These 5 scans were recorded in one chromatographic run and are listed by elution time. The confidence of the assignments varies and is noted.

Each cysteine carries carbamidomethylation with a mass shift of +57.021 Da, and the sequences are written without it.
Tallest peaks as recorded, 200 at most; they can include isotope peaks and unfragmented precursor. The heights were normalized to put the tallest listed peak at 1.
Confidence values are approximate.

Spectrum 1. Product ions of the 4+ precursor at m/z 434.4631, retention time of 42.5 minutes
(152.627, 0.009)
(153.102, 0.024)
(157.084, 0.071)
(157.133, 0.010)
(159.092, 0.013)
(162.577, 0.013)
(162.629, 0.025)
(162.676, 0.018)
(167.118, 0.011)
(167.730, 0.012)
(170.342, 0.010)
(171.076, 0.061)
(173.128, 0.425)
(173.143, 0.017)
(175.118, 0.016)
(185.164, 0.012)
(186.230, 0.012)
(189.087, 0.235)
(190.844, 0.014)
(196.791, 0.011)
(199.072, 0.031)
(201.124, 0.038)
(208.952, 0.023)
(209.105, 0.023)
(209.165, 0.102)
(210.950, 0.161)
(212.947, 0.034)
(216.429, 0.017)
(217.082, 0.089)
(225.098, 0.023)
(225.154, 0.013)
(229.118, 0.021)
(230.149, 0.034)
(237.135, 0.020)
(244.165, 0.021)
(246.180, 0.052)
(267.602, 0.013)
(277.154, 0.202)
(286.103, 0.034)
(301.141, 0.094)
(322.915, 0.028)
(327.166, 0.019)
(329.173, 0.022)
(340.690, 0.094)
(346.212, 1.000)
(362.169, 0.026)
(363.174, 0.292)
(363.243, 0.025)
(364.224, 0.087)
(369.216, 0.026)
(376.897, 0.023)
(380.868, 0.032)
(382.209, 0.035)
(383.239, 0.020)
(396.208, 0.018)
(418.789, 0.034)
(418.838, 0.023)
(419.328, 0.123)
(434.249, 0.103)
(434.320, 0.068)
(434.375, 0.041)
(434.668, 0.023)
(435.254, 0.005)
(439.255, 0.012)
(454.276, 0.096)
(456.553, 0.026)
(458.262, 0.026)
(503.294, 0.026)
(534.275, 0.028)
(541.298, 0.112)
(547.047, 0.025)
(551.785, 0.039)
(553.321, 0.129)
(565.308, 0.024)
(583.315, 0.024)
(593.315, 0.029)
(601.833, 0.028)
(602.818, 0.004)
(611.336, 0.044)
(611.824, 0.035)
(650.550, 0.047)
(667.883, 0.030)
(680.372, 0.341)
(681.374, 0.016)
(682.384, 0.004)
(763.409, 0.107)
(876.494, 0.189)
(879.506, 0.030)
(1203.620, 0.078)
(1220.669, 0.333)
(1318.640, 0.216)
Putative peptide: DTSLDTKLT[Phospho]PEAHVK
Estimated confidence: 99%
Close rivals: none found
PTMs: phosphorylation on T9 | Calculated mass: 1733.8237 Da | Explained intensity: 35% | Bond coverage: 9 of 14
Peak assignments: 246.180 (y2), 383.239 (y3), 454.276 (y4), 583.315 (y5), 680.372 (y6), 340.690 (y6^2), 551.785 (y9^2), 1203.620 (y10), 1318.640 (y11), 217.082 (b2), 565.308 (y5-H2O), 763.409 (y7-H3PO4), 382.209 (y7-H3PO4^2), 876.494 (y8-H3PO4), 553.321 (y10-H3PO4^2), 1220.669 (y11-H3PO4), 199.072 (b2-H2O), 286.103 (b3-H2O), 189.087 (a2), 458.262 (int(LDTK)), 681.374 (y6 iso1)

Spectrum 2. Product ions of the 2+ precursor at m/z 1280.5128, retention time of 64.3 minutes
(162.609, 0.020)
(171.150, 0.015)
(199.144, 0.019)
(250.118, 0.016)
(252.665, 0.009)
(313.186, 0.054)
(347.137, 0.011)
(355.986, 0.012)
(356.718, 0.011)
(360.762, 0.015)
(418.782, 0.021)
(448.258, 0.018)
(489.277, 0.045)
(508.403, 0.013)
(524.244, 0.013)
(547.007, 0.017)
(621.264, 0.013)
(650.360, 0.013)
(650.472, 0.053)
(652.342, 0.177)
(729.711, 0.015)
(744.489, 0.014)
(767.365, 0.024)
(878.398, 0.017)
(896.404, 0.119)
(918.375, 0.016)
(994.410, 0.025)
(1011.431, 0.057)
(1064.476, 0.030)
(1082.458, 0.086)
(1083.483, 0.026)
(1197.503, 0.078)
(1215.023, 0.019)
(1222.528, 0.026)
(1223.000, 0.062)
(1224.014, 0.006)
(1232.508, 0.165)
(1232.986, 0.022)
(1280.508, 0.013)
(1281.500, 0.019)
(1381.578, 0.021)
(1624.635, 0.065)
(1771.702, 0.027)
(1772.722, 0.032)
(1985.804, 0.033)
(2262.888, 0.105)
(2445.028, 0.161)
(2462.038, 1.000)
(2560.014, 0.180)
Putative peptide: VVNYSQFNES[Phospho]DDADEDYGREK
Estimated confidence: 75%
Close rivals: VVNYS[Phospho]QFNESDDADEDYGREK [15%]; VVNY[Phospho]SQFNESDDADEDYGREK [10%]
These differ only in where the modification sits.
Peak assignments for the leading candidate: 489.277 (y4), 652.342 (y5), 767.365 (y6), 896.404 (y7), 1011.431 (y8), 1082.458 (y9), 1197.503 (y10), 199.144 (b2), 313.186 (b3), 878.398 (y7-H2O), 994.410 (y8-NH3), 1624.635 (y14-H3PO4), 1771.702 (y15-H3PO4), 1064.476 (b9-NH3), 171.150 (a2), 1280.508 (prec^2), 2560.014 (prec)

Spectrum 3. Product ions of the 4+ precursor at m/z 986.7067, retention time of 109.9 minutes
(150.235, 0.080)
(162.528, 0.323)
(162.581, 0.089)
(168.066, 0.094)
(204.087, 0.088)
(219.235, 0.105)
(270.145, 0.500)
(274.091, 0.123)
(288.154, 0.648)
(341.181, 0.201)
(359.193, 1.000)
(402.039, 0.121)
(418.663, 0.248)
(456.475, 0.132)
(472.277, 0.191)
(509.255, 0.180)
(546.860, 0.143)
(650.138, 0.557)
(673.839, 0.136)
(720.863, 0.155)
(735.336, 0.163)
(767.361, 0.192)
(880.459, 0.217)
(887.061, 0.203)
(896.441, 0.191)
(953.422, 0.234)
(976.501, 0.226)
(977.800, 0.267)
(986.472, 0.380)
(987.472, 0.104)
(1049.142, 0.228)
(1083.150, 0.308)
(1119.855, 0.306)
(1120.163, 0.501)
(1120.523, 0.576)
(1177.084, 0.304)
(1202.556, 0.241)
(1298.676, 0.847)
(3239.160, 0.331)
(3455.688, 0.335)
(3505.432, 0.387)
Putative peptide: SSIAIQTTNDSSCQTDSDQLGRIS[Phospho]PAIHITMAETSK
Estimated confidence: 80%
Close rivals: none found
Peak assignments: 767.361 (y7), 509.255 (y9^2), 1298.676 (y12), 896.441 (y16^2), 288.154 (b3), 359.193 (b4), 472.277 (b5), 1177.084 (y22-H3PO4^2), 270.145 (b3-H2O), 341.181 (b4-H2O)

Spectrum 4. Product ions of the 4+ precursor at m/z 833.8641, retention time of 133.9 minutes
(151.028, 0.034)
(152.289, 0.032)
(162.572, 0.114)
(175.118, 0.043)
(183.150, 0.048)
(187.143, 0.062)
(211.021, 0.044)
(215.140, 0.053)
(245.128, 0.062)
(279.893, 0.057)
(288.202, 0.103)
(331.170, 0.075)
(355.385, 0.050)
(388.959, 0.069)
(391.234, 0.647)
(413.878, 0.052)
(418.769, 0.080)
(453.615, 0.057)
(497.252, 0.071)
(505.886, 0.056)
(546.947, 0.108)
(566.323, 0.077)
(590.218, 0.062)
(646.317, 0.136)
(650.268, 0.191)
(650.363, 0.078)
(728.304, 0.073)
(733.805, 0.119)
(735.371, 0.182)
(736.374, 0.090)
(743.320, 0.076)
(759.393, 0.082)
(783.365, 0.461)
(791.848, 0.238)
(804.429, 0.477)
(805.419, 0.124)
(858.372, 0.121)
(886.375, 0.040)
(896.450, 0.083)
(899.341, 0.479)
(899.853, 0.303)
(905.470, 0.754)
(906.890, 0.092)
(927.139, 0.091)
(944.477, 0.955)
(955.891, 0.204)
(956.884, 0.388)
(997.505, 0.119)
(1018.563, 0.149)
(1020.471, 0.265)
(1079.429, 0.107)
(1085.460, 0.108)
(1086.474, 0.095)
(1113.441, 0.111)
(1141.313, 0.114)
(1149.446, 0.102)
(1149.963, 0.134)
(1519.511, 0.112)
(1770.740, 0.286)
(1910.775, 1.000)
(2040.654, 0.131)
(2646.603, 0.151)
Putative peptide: SSRPS[Phospho]PVYMHTEDDDLMDSALTGNLEPFK
Estimated confidence: 50%
Close rivals: SSRPSPVY[Phospho]MHTEDDDLMDSALTGNLEPFK [30%]
These differ only in where the modification sits.
Peak assignments for the leading candidate: 391.234 (y3), 804.429 (y7), 905.470 (y8), 1018.563 (y9), 646.317 (y12^2), 331.170 (b3), 1085.460 (b9), 899.341 (b15^2), 1910.775 (b16), 955.891 (b16^2), 759.393 (y14-H2O^2), 497.252 (b5-H3PO4), 906.890 (b16-H3PO4^2), 1113.441 (b19-H2O^2), 1149.446 (b20-NH3^2), 187.143 (int(LT-CO)), 215.140 (int(LT)), 245.128 (int(PF))

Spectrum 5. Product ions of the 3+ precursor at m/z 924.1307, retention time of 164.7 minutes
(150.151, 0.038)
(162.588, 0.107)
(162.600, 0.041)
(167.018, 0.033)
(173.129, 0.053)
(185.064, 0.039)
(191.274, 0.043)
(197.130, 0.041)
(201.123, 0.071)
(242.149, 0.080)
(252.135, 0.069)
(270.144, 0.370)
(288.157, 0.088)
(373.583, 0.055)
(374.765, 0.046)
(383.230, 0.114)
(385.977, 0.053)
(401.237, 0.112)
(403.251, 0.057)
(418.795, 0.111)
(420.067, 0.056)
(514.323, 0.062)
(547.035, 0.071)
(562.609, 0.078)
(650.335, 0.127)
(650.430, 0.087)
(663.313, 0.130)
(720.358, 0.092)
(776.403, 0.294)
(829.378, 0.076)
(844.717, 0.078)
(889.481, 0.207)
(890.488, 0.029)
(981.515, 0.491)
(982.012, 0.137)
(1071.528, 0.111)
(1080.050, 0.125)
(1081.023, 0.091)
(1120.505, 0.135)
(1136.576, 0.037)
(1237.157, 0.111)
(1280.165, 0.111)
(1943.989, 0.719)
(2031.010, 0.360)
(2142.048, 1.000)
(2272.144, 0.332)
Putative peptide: ISSLLQS[Phospho]PSFREELDVLIQEQMK
Estimated confidence: 85%
Close rivals: ISSLLQSPS[Phospho]FREELDVLIQEQMK [5%]
These differ only in where the modification sits.
PTMs: phosphorylation on S7 | Calculated mass: 2769.3660 Da | Explained intensity: 60% | Bond coverage: 8 of 22
Peak assignments for the leading candidate: 663.313 (y5), 776.403 (y6), 889.481 (y7), 981.515 (y16^2), 201.123 (b2), 288.157 (b3), 401.237 (b4), 514.323 (b5), 1943.989 (y16-H2O), 2031.010 (y17-H3PO4), 1080.050 (y18-H3PO4^2), 1120.505 (y18-NH3^2), 2272.144 (y19-H3PO4), 1136.576 (y19-H3PO4^2), 1280.165 (y22-H3PO4^2), 270.144 (b3-H2O), 383.230 (b4-H2O), 173.129 (a2), 242.149 (int(LQ)), 890.488 (y7 iso1), 982.012 (y16^2 iso1)

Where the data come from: Material from Carassius carassius was analysed. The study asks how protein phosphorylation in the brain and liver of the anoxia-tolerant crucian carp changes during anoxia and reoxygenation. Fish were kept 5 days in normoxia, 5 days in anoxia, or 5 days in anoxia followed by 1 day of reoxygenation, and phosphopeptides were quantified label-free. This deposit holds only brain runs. Sample conditions: material: brain; extract: phosphopeptides (TiO2 enrichment). For digestion, trypsin was used. Data were collected on Q Exactive.